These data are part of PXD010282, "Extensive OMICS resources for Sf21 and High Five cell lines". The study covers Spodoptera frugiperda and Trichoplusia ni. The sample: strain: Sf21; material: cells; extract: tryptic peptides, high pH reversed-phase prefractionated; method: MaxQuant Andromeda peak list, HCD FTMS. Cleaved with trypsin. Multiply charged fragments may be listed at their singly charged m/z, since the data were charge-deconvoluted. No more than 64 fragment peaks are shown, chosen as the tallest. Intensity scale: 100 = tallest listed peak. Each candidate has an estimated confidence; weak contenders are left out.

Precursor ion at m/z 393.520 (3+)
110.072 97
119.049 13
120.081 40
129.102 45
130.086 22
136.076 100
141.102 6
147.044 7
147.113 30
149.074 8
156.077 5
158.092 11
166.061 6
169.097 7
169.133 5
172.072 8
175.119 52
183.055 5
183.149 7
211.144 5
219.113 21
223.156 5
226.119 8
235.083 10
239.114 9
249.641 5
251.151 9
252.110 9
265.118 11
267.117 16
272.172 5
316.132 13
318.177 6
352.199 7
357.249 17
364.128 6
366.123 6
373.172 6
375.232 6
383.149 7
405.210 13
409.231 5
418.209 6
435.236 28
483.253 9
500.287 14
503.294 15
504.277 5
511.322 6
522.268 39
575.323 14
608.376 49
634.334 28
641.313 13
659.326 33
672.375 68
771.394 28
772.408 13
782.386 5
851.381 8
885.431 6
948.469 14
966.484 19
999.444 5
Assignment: MQM[Oxidation]LHSPYR
Confidence: favoured
Could also be: M[Oxidation]QMLHSPYR (outside chance)
Same sequence; the site is what is uncertain.
Fragment assignments for the leading candidate: 136.076 (imm(Y)); 110.072 (imm(H)); 175.119 (y1); 522.268 (y4); 659.326 (y5); 435.236 (y3); 641.313 (y5-H2O); 772.408 (y6); 158.092 (y1-NH3); 418.209 (y3-NH3)